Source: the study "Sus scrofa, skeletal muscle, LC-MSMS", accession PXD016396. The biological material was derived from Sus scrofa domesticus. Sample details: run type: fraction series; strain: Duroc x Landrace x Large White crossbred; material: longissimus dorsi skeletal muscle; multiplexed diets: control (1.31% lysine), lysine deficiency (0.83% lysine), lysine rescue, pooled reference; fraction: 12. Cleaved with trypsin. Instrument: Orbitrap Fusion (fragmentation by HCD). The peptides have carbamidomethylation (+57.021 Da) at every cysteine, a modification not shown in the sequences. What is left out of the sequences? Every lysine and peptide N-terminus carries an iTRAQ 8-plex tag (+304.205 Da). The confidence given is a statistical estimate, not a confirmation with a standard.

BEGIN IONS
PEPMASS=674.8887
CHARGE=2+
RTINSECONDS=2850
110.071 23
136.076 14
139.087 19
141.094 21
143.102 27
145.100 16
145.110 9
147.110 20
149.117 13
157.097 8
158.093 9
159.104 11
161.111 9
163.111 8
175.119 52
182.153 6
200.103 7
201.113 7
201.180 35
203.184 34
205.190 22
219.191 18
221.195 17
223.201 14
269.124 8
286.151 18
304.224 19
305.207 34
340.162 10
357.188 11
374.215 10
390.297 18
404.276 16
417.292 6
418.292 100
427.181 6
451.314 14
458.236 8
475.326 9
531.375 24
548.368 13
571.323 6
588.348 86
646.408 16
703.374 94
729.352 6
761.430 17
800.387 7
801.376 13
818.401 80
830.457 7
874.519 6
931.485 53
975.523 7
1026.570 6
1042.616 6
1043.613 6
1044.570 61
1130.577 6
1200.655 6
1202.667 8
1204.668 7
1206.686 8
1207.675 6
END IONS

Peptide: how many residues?
A total of 9 residues.

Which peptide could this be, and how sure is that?
LIN[Deamidated]DLTAQR
Estimated confidence: very strong
Lower-ranked matches: none

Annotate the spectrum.
175.119 y1, 374.215 y3, 588.348 y5, 703.374 y6, 818.401 y7, 931.485 y8, 646.408 b3, 761.430 b4, 874.519 b5, 158.093 y1-NH3, 286.151 y2-NH3, 357.188 y3-NH3, 458.236 y4-NH3, 571.323 y5-NH3, 800.387 y7-H2O, 801.376 y7-NH3, 200.103 internal AQ